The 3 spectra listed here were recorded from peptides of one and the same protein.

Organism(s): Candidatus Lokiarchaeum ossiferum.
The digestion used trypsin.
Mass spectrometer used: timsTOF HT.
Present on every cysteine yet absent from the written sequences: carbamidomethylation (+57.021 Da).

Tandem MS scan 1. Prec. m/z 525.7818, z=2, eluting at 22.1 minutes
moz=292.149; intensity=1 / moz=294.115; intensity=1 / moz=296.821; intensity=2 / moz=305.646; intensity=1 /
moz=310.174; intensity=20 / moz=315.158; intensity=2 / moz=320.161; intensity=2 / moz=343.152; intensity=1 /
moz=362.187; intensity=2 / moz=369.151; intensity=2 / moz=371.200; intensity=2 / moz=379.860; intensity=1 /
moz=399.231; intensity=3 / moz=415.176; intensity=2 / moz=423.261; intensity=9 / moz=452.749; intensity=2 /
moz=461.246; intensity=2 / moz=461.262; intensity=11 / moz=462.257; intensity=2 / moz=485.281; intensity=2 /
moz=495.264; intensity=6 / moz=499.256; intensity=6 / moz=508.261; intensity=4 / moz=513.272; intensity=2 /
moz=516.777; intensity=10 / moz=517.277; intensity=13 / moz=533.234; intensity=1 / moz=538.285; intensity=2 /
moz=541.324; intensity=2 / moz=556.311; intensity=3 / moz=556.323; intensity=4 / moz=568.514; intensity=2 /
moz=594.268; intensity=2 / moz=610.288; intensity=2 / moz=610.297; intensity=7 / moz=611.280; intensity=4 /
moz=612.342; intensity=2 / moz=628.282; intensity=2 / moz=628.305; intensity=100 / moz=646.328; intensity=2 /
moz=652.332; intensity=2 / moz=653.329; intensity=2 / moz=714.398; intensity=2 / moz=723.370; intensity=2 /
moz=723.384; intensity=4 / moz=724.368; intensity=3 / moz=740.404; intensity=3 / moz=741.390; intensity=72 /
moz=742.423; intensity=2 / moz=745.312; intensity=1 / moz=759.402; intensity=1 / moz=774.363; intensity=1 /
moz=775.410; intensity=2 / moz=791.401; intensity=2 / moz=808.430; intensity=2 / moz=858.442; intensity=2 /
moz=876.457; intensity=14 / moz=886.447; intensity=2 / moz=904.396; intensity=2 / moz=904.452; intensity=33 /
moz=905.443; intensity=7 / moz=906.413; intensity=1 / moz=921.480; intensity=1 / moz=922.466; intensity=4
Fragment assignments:
| m/z | ion |
|---|---|
| 310.17 | y2 +YK |
| 423.26 | y3 +I |
| 538.29 | y4 +D |
| 652.33 | y5 +N |
| 808.43 | y6 +R |
| 461.26 | y7²⁺ +L |
| 399.23 | b3 +ELR |
| 513.27 | b4 +N |
| 628.31 | b5 +D |
| 741.39 | b6 +I |
| 371.20 | b6²⁺ |
| 904.45 | b7 +Y |
| 791.40 | y6-NH3 |
| 452.75 | y7-NH3²⁺ |
| 495.26 | b4-H2O |
| 610.30 | b5-H2O |
| 611.28 | b5-NH3 |
| 305.65 | b5-H2O²⁺ |
| 723.38 | b6-H2O |
| 724.37 | b6-NH3 |
| 362.19 | b6-H2O²⁺ |
| 886.45 | b7-H2O |
| 485.28 | a4 |
| 876.46 | a7 |
| 516.78 | parent-H2O²⁺ |
| 517.28 | parent-NH3²⁺ |
Peptide: ELRNDIYK, probability 0.99

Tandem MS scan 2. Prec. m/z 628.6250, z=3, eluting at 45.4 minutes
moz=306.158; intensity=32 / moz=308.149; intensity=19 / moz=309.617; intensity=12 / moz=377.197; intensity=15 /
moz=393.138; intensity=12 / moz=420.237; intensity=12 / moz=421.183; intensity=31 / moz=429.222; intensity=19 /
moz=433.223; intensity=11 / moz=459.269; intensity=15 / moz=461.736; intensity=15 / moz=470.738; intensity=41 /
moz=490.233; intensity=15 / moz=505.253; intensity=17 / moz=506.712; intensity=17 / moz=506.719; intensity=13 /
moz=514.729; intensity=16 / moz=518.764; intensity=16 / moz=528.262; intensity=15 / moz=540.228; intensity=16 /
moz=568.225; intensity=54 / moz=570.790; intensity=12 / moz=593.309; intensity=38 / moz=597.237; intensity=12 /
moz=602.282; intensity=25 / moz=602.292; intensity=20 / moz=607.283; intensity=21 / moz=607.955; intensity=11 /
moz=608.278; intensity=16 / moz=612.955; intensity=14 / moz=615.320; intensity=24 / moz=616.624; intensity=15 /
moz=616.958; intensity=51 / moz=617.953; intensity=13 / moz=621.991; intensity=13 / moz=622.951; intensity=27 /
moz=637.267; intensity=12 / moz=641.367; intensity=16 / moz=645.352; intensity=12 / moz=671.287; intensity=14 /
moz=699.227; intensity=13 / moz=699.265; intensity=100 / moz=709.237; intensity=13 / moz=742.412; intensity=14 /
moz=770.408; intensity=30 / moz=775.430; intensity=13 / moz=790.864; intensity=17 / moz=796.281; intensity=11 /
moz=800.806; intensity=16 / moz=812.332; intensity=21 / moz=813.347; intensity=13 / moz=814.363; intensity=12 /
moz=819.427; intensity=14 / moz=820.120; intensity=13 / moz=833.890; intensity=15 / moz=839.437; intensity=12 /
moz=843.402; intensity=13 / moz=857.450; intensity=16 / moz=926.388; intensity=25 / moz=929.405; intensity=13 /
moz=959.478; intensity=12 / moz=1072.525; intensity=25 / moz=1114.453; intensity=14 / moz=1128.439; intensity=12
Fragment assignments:
| m/z | ion |
|---|---|
| 306.16 | y2 +MR |
| 421.18 | y3 +D |
| 568.23 | y4 +M(ox) |
| 699.27 | y5 +M |
| 812.33 | y6 +L |
| 926.39 | y7 +N |
| 1114.45 | y9 +ST |
| 641.37 | b5 |
| 770.41 | b6 +E |
| 857.45 | b7 +S |
| 429.22 | b7²⁺ |
| 1072.53 | b9 +TN |
| 593.31 | b10²⁺ +L |
| 790.86 | y13-H2O²⁺ |
| 377.20 | b6-NH3²⁺ |
| 839.44 | b7-H2O |
| 470.74 | b8-H2O²⁺ |
| 528.26 | b9-NH3²⁺ |
| 742.41 | a6 |
| 622.95 | parent-NH3³⁺ |
Peptide: ERLIEESTNLMM(ox)DMR, probability 0.95

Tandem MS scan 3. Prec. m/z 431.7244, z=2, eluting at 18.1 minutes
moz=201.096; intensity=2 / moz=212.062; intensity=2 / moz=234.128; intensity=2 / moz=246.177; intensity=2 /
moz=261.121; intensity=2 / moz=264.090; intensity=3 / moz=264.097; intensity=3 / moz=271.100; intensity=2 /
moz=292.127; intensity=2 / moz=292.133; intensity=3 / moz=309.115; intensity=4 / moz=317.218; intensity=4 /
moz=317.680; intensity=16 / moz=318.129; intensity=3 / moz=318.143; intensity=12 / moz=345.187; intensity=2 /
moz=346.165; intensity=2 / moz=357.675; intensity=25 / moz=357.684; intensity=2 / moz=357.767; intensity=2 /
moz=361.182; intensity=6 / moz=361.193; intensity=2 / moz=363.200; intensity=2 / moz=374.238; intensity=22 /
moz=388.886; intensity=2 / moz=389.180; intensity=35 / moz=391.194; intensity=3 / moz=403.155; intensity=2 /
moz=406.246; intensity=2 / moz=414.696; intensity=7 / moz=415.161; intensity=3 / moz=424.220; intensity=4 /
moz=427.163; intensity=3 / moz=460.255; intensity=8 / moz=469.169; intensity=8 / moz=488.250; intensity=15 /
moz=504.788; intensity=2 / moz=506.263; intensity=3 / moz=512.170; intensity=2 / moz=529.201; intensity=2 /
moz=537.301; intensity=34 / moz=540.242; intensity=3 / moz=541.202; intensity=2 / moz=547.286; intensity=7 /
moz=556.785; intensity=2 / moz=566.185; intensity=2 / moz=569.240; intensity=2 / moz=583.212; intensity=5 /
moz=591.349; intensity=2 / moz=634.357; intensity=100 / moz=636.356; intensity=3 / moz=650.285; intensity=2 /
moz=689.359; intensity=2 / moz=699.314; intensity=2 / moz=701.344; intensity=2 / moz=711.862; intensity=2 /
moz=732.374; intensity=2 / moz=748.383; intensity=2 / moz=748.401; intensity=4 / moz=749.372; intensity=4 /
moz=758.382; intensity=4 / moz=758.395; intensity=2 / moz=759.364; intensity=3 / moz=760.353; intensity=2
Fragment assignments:
| m/z | ion |
|---|---|
| 246.18 | y2 +VK |
| 317.22 | y3 +A |
| 374.24 | y4 +G |
| 537.30 | y5 +Y |
| 634.36 | y6 +P |
| 317.68 | y6²⁺ |
| 748.40 | y7 +N |
| 309.12 | b3-NH3 |
| 529.20 | b5-NH3 |
| 699.31 | b7-NH3 |
| 201.10 | a2 |
| 261.12 | PY internal |
| 292.13 | YGA internal |
| 318.14 | PYG internal |
| 389.18 | PYGA internal |
| 391.19 | YGAV internal |
| 488.25 | PYGAV internal |
Peptide: NNPYGAVK, probability 0.99

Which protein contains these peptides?
Dihydromethanophenazine:CoB--CoM heterodisulfide reductase subunit D (NEF87_004857, A0ABY6HYH4).

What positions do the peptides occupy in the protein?
ELRNDIYK (6-13), NNPYGAVK (146-153), ERLIEESTNLMMDMR (319-333).

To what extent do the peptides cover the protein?
covered=31; length=469 residues; coverage=7%